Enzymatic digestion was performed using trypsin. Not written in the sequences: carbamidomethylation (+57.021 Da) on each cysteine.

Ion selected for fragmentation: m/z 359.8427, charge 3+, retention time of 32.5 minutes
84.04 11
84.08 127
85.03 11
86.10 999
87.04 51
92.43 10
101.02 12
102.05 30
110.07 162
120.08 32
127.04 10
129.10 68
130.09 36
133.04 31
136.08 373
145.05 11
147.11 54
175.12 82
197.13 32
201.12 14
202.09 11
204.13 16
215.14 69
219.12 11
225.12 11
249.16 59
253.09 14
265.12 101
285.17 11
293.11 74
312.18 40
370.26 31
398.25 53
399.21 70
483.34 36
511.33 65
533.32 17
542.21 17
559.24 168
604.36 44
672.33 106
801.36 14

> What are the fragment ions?
- L/I immonium, 86.10
- Y immonium, 136.08
- y4, 559.24
- H immonium, 110.07
- y5, 672.33
- internal-YE-CO, 265.12
- y1, 175.12
- internal-YE, 293.11
- y3, 399.21
- a2, 249.16
- y2, 312.18
- C(cam) immonium, 133.04
- E immonium, 102.05
- y4-NH3, 542.21
- y6, 801.36
- E-H2O immonium, 84.04

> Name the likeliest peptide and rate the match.
1. IYEICSHR (prob. 99%)

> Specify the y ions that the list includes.
y1, y2, y3, y4, y5 and y6.

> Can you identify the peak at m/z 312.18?
m/z 312.18 is assigned as y2, that is, the last 2 residues (HR), charge 1+.

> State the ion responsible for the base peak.
You are looking at L/I immonium at m/z 86.10, which corresponds to the immonium ion of leucine or isoleucine.